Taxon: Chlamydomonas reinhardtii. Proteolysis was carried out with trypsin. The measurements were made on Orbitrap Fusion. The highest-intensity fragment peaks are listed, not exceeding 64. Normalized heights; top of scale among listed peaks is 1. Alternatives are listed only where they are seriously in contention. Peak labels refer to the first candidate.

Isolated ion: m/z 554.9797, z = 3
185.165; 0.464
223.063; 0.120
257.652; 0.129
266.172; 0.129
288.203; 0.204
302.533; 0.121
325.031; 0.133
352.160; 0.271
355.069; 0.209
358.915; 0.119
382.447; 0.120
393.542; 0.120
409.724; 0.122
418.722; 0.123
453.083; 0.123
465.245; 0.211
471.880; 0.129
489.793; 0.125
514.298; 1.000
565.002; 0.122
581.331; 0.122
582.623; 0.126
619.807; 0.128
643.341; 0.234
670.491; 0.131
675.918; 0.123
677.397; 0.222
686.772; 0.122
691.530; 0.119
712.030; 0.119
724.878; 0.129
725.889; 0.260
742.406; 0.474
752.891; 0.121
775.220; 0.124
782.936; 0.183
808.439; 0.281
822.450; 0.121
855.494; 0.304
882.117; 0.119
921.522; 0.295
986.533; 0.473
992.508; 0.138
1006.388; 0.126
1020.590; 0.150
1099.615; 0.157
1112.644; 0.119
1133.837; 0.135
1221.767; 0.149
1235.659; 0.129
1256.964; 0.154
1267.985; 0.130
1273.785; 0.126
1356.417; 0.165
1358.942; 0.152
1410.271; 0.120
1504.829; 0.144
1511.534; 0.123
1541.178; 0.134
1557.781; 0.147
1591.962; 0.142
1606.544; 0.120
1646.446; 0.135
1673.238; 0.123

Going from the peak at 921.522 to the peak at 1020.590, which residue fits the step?
Observed 99.068, residue mass 99.068, matched to valine (V).

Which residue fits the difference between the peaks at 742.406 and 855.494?
The gap is 113.088, which matches leucine or isoleucine (L/I), residue mass 113.084.

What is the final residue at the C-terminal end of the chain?
Arginine (R)

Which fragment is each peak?
| m/z | ion |
|---|---|
| 288.203 | y2 |
| 514.298 | y4 |
| 257.652 | y4++ |
| 643.341 | y5 |
| 742.406 | y6 |
| 855.494 | y7 |
| 986.533 | y8 |
| 1099.615 | y9 |
| 725.889 | y12++ |
| 677.397 | b6 |
| 808.439 | b7 |
| 921.522 | b8 |
| 1020.590 | b9 |
| 185.165 | a2 |
| 352.160 | internal DVH |
| 465.245 | internal LDVH |

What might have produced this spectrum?
VLDVHLMIVEPELR
Conf.: 0.99